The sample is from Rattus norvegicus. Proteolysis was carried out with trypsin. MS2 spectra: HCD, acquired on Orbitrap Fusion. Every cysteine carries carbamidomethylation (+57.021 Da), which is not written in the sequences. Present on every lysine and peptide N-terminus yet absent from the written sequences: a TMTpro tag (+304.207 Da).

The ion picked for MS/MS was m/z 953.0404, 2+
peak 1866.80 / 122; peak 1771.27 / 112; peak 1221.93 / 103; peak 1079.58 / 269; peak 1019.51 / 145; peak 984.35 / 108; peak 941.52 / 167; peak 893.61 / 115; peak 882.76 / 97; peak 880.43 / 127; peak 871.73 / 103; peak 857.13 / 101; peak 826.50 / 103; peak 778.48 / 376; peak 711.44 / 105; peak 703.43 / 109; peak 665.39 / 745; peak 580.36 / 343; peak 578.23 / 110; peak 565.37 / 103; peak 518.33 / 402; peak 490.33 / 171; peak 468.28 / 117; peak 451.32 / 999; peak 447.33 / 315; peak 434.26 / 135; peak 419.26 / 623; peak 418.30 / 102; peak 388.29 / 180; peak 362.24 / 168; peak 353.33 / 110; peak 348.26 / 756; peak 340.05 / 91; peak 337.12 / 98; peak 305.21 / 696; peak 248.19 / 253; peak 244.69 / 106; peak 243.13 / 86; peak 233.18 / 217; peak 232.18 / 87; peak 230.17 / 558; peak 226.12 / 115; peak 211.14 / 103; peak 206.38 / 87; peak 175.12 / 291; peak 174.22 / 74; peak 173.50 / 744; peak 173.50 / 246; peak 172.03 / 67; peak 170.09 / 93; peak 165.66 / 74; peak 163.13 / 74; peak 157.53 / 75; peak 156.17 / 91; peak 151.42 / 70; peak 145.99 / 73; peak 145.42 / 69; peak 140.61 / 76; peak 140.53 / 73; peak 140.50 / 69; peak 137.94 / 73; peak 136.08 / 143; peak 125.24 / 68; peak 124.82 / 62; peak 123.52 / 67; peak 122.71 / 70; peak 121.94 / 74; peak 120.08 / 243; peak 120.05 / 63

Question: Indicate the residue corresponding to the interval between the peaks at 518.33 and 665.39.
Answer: The spacing comes out at 147.06. That corresponds to phenylalanine (F), residue mass 147.07.

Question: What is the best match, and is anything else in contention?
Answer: NVFIWDFVEK
Chance of being right: 99%

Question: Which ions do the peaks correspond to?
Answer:
imm F: 120.08
cleaved tag: 305.21
b1: 419.26
y1: 451.32
a2: 490.33
b2: 518.33
y2: 580.36
b3: 665.39
b4: 778.48
y4: 826.50
y5: 941.52
b6: 1079.58

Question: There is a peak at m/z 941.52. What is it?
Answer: For m/z 941.52, the assignment is y5: the last 5 residues (DFVEK), charge 1+.